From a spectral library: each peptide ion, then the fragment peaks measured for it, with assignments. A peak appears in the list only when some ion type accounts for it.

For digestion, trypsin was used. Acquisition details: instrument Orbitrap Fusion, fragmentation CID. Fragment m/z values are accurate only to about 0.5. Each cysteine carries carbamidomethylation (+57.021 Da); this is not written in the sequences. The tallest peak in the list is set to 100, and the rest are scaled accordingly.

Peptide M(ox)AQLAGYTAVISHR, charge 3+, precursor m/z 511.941
347.1 [15][b3] 399.1 [15][y3] 502.5 [57][y9²⁺] 538.0 [31][y10²⁺] 594.6 [54][y11²⁺] 658.7 [100][y12²⁺]
Confidence: fairly confident, 95%

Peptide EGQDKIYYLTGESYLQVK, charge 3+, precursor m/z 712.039
487.4 [37][y4] 606.4 [56][b10²⁺] 650.4 [72][y5] 699.3 [40][b12²⁺] 737.4 [82][y6] 738.5 [44][y6 M+1]
866.5 [45][y7] 881.0 [46][b15²⁺] 923.5 [100][y8] 924.5 [54][y8 M+1] 945.0 [44][b16²⁺] 994.6 [81][b17²⁺]
1024.6 [57][y9]
Confidence: confident, 99%